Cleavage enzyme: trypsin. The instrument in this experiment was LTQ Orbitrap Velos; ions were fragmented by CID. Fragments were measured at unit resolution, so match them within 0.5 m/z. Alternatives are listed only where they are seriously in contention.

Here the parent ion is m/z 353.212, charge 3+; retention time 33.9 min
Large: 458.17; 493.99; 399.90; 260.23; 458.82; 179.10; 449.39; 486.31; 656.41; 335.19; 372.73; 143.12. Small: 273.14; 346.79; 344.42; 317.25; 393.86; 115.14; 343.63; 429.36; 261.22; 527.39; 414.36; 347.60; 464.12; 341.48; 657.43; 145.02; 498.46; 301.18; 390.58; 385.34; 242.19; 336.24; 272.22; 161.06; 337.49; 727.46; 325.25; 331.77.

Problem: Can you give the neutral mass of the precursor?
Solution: The neutral mass is 1056.614 Da, from (m/z − 1.00728) × 3.

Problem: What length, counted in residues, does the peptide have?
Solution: 10 amino acid residues.

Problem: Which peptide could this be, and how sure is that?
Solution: AAEILGKDIK (confidence 99%)

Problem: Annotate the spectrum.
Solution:
260.23: y2
393.86: y7(2+)
458.17: y8(2+)
493.99: y9(2+)
143.12: b2
272.22: b3
498.46: b5
399.90: b8(2+)
242.19: y2-18
486.31: y4-17
656.41: y6-17
449.39: y8-18(2+)
115.14: a2
657.43: y6-17 iso1

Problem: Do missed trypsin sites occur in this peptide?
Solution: Yes; the enzyme missed 1, after K7.